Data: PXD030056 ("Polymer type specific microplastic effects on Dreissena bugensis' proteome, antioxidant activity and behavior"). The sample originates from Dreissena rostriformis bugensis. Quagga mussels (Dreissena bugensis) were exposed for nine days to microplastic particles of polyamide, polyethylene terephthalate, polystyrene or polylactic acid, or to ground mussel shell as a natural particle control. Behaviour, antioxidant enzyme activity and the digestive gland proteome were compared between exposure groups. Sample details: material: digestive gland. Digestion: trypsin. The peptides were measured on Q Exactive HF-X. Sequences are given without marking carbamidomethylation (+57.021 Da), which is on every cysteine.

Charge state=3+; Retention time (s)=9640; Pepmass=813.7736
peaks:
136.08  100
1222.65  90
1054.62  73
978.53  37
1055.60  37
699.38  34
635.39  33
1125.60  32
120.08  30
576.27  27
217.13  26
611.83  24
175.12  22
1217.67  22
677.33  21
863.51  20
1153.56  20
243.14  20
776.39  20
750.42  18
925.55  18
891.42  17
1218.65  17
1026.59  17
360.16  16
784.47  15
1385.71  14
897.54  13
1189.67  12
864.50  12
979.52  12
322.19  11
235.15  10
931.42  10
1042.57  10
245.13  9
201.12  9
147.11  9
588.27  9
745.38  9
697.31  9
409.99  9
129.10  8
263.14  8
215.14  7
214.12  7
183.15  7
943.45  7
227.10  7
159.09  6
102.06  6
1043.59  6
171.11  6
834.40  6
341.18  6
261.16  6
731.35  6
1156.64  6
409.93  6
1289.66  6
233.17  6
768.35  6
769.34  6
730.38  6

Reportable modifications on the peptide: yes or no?
No, none.

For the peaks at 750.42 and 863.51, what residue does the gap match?
Measured gap 113.09 versus residue mass 113.08: a match to leucine or isoleucine (L/I).

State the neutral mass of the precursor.
2438.299 Da, obtained as 3 × (m/z − 1.00728).

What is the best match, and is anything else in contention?
1. VRSPTTGIIEYPFDLDSIIFR	good, 90%

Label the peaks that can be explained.
| m/z | ion |
|---|---|
| 102.06 | imm. E |
| 120.08 | imm. F |
| 136.08 | imm. Y |
| 171.11 | internal GI |
| 175.12 | y_1 |
| 201.12 | internal SI |
| 215.14 | internal IE-28 |
| 217.13 | internal PF-28 |
| 243.14 | internal IE |
| 245.13 | internal PF |
| 322.19 | y_2 |
| 341.18 | b_7-18^2 |
| 360.16 | internal PFD |
| 588.27 | internal PFDLD |
| 611.83 | y_10^2 |
| 635.39 | y_5 |
| 699.38 | b_7 |
| 750.42 | y_6 |
| 863.51 | y_7 |
| 925.55 | b_9 |
| 978.53 | y_8 |
| 1125.60 | y_9 |
| 1189.67 | a_11 |
| 1217.67 | b_11 |
| 1222.65 | y_10 |
| 1385.71 | y_11 |

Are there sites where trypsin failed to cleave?
1: after R2.

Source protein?
Guanine nucleotide-binding protein subunit alpha (DPMN_029483, A0A9D4LWJ1, Dreissena polymorpha), residues 178 to 198.